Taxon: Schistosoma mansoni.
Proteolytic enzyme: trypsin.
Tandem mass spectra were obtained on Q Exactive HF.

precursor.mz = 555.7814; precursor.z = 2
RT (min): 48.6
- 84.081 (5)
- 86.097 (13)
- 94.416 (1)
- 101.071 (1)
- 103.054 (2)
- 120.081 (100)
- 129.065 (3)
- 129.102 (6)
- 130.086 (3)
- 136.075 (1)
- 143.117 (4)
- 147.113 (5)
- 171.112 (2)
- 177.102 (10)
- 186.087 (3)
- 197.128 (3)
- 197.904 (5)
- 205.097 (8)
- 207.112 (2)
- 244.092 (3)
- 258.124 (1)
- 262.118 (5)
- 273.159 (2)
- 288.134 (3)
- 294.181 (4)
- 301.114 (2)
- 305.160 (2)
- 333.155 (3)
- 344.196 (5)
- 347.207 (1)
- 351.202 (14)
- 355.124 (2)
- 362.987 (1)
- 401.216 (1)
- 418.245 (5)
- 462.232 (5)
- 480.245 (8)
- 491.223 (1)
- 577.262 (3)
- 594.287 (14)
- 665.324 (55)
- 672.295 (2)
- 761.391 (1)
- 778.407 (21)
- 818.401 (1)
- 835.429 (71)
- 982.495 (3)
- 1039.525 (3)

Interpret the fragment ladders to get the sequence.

Precursor m/z 555.7814, charge 2+, neutral mass 1109.548 Da.

From the C-terminus, the y series, with water plus one proton (19.018) as its origin:
y1 147.113: +128.095 = K
y2 294.181: +147.068 = F
y3 351.202: +57.021 = G
y4 480.245: +129.043 = E
y5 594.287: +114.042 = N
y6 665.324: +71.037 = A
y7 778.407: +113.083 = L/I
y8 835.429: +57.022 = G
y9 982.495: +147.066 = F
y10 1039.525: +57.030 = G
Delta (MH+ - last y): 71.03 = A

Beginning at a proton (1.007), read the b ions from the N-terminus:
b? 129.065: +128.058 = perhaps Q, or A + G (order unknown)
b? 333.155: +204.090 = perhaps F + G (order unknown)

AGFGLANEGFK, calculated mass 1109.551 Da, is the peptide that was matched. The ladders do not distinguish L from I.

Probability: 99%
Ions assigned:
- y(1), 147.113
- y(2), 294.181
- y(3), 351.202
- y(4), 480.245
- y(5), 594.287
- y(6), 665.324
- y(7), 778.407
- y(8), 835.429
- y(9), 982.495
- y(10), 1039.525
- b(2), 129.065
- b(4), 333.155
- y(1)-18, 129.102
- y(1)-17, 130.086
- y(4)-18, 462.232
- y(5)-17, 577.262
- y(8)-17, 818.401
- b(3)-18, 258.124
- a(2), 101.071
- a(4), 305.160
- int. GL-28, 143.117
- int. GL, 171.112
- int. GF-28, 177.102
- int. AN, 186.087
- int. GF, 205.097
- int. NE, 244.092
- int. GFG, 262.118
- int. NEG, 301.114
- immonium K-17, 84.081
- immonium L/I, 86.097
- immonium F, 120.081